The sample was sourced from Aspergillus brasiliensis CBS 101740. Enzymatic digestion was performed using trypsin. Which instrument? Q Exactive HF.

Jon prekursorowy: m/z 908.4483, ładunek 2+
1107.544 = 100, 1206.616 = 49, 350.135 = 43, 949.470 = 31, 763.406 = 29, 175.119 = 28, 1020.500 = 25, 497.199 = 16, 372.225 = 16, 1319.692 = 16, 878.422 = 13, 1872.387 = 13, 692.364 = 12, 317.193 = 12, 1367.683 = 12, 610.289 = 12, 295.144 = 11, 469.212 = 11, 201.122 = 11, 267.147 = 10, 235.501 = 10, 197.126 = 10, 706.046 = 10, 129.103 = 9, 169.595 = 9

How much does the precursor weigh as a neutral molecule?
Using (m/z − 1.00728) × 2, the mass is 1814.882 Da.

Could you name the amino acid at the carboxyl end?
The residue is arginine (R).

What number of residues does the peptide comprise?
Peptide length = 17 residues.

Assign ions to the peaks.
175.119 [y1 +R]; 317.193 [y3 +AA]; 692.364 [y6 +FVE]; 763.406 [y7 +A]; 878.422 [y8 +D]; 949.470 [y9 +A]; 1020.500 [y10 +A]; 1107.544 [y11 +S]; 1206.616 [y12 +V]; 1319.692 [y13 +L]; 350.135 [b3 +SDF]; 497.199 [b4 +F]; 610.289 [b5 +L]; 267.147 [internal FF-CO]; 295.144 [internal FF]

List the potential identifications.
1. SDFFLVSAADAFVEAAR (confidence 99%)

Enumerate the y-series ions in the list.
y1, y3, y6, y7, y8, y9, y10, y11, y12 and y13.

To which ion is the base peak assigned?
m/z 1107.544 is due to y11, that is, the last 11 residues (SAADAFVEAAR), charge 1+.